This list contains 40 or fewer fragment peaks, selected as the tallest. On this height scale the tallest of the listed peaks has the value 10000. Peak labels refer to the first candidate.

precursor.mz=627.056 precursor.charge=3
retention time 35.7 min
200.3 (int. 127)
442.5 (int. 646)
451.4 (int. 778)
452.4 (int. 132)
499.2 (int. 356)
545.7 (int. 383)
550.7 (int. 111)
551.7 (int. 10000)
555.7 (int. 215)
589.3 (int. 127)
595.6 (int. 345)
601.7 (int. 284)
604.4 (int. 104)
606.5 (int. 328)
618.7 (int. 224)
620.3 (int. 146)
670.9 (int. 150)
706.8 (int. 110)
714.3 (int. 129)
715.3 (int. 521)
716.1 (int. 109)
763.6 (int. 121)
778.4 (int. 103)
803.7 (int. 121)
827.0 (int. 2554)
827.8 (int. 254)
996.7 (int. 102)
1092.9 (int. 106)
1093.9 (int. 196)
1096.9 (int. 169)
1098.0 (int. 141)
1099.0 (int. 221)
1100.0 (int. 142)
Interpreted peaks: 451.4 = y(1), 715.3 = b(6)^2, 555.7 = y(4)-H2O^2
Interpretation: (tmtpro)-FHYMLK(tmtpro)K(tmtpro) [strong, 90%]
Modified residues: a TMTpro tag on the N-terminus, a TMTpro tag on K6 and a TMTpro tag on K7 | Chemical formula: C71[13C]21H146N14[15N]6O18S | Monoisotopic mass: 1878.1371 Da | Backbone bonds with an ion: 1 of 6 | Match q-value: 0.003 | Protein: Nuclear receptor subfamily 1 group I member 2 (NR1I2, O75469) | Protein positions: 326-332 | Neutral mass: 1878.146 Da

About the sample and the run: Sample: Homo sapiens. Sample details: strain: Ramos; material: cells. enzyme=trypsin. How were the ions fragmented? By CID. Fragment m/z values are accurate only to about 0.5.